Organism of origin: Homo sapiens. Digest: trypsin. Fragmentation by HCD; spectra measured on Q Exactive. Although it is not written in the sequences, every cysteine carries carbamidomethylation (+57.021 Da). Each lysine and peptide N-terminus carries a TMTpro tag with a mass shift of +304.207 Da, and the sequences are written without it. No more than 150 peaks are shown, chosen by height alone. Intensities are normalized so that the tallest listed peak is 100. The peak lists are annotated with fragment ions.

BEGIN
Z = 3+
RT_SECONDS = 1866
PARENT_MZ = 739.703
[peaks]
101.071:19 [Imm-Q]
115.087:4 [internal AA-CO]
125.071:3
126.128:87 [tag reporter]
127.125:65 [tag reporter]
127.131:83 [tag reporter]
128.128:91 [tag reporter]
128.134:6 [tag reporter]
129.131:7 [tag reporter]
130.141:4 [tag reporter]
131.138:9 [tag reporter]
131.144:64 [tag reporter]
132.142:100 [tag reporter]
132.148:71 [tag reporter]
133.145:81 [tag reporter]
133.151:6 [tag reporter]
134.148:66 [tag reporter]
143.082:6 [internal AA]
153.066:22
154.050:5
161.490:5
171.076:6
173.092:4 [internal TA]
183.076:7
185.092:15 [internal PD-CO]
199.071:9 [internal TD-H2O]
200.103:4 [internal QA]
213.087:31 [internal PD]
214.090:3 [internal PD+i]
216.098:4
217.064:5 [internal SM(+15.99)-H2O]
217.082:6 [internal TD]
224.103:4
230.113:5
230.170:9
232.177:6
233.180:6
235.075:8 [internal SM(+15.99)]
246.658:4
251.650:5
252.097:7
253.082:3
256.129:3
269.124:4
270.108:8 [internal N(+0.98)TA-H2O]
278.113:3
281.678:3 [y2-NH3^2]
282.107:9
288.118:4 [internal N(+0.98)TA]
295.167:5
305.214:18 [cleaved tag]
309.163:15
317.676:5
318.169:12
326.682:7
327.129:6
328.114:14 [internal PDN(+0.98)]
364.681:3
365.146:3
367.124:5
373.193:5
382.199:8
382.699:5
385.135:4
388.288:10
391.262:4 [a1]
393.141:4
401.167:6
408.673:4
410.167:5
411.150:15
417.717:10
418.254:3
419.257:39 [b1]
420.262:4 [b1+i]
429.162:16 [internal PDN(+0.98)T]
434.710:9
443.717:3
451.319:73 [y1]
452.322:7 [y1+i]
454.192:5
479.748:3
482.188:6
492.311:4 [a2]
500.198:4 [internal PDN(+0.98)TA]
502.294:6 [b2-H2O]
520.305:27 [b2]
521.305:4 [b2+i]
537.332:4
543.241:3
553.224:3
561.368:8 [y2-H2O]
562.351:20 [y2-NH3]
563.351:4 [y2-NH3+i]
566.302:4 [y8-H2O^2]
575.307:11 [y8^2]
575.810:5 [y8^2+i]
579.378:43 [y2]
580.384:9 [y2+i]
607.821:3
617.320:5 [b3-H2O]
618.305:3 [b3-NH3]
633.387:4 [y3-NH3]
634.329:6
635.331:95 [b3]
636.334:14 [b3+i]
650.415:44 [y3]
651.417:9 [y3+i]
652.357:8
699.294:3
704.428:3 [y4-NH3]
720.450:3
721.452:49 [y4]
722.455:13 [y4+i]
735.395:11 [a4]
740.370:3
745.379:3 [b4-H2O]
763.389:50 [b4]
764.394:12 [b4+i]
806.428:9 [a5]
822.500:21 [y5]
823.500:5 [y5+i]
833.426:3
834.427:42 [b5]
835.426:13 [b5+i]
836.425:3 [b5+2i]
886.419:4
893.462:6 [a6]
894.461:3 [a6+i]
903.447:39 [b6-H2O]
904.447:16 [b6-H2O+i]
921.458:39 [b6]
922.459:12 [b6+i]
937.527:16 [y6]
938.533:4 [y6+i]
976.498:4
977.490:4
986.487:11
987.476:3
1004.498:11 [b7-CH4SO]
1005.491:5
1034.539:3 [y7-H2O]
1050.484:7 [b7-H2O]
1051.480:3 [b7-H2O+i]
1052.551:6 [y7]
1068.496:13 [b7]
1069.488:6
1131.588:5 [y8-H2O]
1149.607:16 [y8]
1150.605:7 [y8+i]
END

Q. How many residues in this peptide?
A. The peptide has 15 residues.

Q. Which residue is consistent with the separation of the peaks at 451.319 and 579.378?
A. Gap of 128.059 observed, consistent with residue mass 128.059 for glutamine (Q).

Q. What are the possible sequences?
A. NTDQASM(+15.99)PDN(+0.98)TAAQK (confidence 0.99)

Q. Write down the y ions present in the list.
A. y1, y2, y3, y4, y5, y6, y7 and y8.